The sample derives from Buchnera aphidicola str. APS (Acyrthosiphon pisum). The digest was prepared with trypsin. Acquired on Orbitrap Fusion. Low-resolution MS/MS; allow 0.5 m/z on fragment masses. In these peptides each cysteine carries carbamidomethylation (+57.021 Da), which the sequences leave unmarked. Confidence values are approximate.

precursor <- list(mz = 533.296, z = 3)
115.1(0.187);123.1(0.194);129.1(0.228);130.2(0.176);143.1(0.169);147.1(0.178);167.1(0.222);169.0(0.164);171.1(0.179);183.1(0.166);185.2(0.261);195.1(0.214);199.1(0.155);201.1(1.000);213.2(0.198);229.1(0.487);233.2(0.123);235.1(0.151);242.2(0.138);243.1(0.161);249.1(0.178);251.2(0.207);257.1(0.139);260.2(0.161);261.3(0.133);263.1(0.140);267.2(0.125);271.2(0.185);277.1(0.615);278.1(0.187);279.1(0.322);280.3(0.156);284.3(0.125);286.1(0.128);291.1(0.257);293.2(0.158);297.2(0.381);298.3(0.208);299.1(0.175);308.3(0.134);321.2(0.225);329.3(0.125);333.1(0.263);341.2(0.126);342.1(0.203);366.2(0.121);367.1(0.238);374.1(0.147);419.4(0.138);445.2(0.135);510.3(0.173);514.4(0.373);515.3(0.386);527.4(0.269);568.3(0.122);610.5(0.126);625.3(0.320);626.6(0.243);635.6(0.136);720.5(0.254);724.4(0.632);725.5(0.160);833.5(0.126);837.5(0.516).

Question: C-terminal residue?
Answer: The residue is lysine (K).

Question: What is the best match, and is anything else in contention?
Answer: QSIEIGHIFQLGQK
ID confidence: 0.95
Other candidates: none found

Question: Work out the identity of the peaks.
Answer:
  514.4 y9++
  527.4 parent-H2O+++
  720.5 y6
  147.1 y1
  199.1 b2-NH3
  635.6 y11++
  445.2 y4
  833.5 y7
  329.3 b3